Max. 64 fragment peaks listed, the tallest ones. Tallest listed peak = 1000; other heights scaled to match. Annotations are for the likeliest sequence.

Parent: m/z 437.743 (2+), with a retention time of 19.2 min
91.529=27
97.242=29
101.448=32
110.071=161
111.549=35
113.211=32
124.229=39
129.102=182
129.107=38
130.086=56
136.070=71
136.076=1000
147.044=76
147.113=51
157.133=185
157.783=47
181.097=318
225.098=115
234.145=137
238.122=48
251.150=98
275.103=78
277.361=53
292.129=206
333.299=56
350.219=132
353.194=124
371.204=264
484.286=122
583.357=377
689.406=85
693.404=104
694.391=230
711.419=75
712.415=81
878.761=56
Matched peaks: 147.11 is y1 +K, 234.15 is y2 +S, 371.20 is y3 +H, 484.29 is y4 +L, 583.36 is y5 +V, 711.42 is y6 +Q, 292.13 is b2 +YQ, 129.10 is y1-H2O, 130.09 is y1-NH3, 353.19 is y3-H2O, 693.40 is y6-H2O, 694.39 is y6-NH3, 275.10 is b2-NH3, 225.10 is internal HS, 251.15 is internal LH, 350.22 is internal VLH, 110.07 is imm H, 136.08 is imm Y
Candidate: YQVLHSK, probability 99%
Theoretical neutral mass: 873.4709 Da; Explained intensity: 73%; Species: Flavobacterium johnsoniae

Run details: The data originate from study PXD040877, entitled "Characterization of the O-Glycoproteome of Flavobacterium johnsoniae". Organism: Flavobacterium johnsoniae UW101. Conditions of this sample: strain: UW101; extract: SDS-PAGE gel bands, trypsin digest. The digest was prepared with trypsin. MS instrument: Orbitrap Fusion Lumos.